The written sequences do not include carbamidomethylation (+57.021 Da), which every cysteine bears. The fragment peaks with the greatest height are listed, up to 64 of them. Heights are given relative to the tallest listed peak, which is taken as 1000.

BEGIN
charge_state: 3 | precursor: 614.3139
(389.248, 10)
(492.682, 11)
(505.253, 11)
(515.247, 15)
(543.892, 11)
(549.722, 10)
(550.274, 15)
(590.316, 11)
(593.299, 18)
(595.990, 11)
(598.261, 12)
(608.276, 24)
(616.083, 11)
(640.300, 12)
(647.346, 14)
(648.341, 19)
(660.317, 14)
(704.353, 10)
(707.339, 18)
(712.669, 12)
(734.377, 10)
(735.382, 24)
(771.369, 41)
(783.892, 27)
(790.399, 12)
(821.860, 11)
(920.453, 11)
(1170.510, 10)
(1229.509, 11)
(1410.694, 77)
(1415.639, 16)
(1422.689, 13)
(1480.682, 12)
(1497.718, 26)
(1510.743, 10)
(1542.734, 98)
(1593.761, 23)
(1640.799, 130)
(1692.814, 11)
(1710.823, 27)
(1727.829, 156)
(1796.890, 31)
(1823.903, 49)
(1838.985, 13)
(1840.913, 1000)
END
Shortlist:
- ISVMGGEQAANVLATITK plus a potassium ion in place of a proton (+37.956 Da), site not determined (40%)
- something else (60%)
Peak labels:
mz,ion
1410.69,y14
771.37,y15²⁺
1640.80,y16
1727.83,y17
1480.68,b15
1593.76,b16
1840.91,precursor

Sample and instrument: The material is from Homo sapiens. Sample conditions: strain: Caco-2; material: cells. For digestion, trypsin was used. The experiment used Q Exactive as its mass spectrometer. These are deconvoluted peaks, so an ion of higher charge, the precursor included, can appear at its 1+ m/z.